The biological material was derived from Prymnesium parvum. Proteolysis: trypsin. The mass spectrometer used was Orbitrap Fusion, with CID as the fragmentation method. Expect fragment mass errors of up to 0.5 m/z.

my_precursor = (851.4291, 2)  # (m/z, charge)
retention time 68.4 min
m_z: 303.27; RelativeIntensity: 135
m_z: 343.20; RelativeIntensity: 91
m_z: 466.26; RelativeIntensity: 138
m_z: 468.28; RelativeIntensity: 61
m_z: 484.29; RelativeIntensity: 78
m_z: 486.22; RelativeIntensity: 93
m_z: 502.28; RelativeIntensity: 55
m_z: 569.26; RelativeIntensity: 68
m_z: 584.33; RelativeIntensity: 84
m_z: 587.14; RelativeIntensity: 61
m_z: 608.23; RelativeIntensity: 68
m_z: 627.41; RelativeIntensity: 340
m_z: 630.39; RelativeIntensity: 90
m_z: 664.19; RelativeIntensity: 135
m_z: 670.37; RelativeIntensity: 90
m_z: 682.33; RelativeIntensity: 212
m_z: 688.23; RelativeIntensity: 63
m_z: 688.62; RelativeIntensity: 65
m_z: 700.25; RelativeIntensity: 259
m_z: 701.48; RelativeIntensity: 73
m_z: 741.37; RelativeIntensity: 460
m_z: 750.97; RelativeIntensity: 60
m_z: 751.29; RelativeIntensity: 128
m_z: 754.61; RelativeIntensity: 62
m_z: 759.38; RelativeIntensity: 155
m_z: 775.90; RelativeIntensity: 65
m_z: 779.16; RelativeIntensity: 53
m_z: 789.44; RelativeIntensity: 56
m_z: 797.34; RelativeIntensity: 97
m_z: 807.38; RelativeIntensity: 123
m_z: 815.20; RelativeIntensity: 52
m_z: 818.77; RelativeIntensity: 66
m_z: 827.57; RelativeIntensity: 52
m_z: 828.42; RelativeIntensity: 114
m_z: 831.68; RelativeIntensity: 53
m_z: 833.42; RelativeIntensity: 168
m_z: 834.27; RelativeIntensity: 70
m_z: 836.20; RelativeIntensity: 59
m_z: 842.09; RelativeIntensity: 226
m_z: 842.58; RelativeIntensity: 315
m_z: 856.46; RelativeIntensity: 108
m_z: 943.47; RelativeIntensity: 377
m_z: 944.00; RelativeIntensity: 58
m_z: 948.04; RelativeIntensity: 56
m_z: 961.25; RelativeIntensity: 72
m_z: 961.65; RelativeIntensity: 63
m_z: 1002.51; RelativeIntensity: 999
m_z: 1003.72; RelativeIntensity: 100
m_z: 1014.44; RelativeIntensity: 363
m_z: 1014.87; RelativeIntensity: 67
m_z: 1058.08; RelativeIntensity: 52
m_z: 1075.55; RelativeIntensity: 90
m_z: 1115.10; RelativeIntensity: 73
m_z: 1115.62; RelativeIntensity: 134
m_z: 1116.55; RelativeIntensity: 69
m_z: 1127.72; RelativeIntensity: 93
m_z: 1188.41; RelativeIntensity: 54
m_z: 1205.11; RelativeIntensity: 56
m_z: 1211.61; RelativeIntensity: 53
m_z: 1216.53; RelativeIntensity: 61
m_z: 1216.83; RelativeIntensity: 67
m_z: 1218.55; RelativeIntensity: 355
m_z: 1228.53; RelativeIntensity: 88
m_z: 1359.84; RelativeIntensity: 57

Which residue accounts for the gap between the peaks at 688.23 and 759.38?
With a residue mass of 71.04, alanine (A) matches the gap of 71.15.

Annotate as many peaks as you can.
y6 741.37; y8 943.47; y9 1014.44; y5 627.41; prec-H2O²⁺ 842.58; b7 759.38; y2 303.27; b8-H2O 828.42; y7 856.46; y10 1127.72; b3 343.20; b10 1075.55; b6-H2O 670.37; y11 1228.53; b6 688.23; y11-NH3 1211.61

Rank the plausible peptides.
TLQMTLASDNPQVQR (98%)

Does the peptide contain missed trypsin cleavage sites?
None were missed.

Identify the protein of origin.
Protein unc-45 homolog B (AB1Y20_011741, A0AB34IH71), residues 824 to 838.

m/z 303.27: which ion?
m/z 303.27 is due to y2, that is, the last 2 residues (QR), charge 1+.